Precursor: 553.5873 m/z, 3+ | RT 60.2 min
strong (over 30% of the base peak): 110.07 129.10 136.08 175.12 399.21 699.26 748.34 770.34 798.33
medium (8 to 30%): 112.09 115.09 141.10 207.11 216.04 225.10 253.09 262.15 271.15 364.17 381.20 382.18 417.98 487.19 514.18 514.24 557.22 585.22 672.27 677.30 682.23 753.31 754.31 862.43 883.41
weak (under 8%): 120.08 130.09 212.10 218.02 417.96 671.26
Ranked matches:
#1 NRY(+79.97)ANVIAYDHSR (99%)
PTMs: phosphorylation on Y3; Elemental formula: C68H104N23O24P; Calculated monoisotopic mass: 1657.7362 Da; Mass error: +2.3 ppm; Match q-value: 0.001
Labelled peaks:
110.07 Imm-H
112.09 Imm-R-NH3
136.08 Imm-Y
175.12 y(1)
216.04 Imm-Y(ph)
225.10 internal-HS
253.09 internal-DH
262.15 y(2)
271.15 b(2)
381.20 y(3)-H2O
382.18 y(3)-NH3
399.21 y(3)
487.19 internal-AYDH
514.18 b(3)
514.24 y(4)
557.22 a(4)
585.22 b(4)
671.26 a(5)
677.30 y(5)
682.23 b(5)-NH3
699.26 b(5)
748.34 y(6)
770.34 a(6)
798.33 b(6)

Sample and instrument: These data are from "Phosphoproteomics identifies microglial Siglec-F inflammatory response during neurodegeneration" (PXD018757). The sample comes from Mus musculus. Experimental condition: method: TMT labelled, phosphopeptide enrichment, LC-MS/MS; extract: phosphotyrosine enrichment. The digestion used trypsin. Dissociation method: HCD.